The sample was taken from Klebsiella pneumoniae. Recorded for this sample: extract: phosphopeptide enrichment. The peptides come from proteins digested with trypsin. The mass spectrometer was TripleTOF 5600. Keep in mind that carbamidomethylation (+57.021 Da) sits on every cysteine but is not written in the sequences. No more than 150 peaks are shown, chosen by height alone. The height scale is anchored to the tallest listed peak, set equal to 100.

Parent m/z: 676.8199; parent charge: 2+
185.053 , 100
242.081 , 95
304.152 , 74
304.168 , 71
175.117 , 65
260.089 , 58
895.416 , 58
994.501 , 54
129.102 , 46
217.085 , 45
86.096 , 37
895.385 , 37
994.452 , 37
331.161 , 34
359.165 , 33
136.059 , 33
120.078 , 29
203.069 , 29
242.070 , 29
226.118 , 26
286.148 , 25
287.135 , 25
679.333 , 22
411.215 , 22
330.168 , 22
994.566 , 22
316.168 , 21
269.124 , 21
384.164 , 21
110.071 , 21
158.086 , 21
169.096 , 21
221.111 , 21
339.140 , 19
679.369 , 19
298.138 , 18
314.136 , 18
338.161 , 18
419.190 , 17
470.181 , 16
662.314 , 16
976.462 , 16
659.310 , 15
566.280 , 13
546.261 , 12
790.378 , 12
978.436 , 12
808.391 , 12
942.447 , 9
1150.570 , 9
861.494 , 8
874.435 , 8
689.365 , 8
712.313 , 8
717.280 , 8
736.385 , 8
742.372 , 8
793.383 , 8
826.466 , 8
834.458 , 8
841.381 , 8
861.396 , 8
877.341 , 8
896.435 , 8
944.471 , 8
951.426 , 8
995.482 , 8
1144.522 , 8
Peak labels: 175.12 y1 +R; 304.17 y2 +E; 419.19 y3 +D; 679.33 y5 +LF; 808.39 y6 +E; 895.42 y7 +S; 994.50 y8 +V; 1150.57 y10 +GV; 203.07 b2 +DS; 260.09 b3 +G; 286.15 y2-H2O; 287.14 y2-NH3; 662.31 y5-NH3; 790.38 y6-H2O; 976.46 y8-H2O; 185.05 b2-H2O; 242.08 b3-H2O; 330.17 internal SEL; 86.10 imm. L/I; 120.08 imm. F
Ranked matches:
1. DSGVVSELFDER: firm
Calculated mass: 1351.6256 Da; Precursor error: -0.2 ppm; Measured neutral mass: 1351.625 Da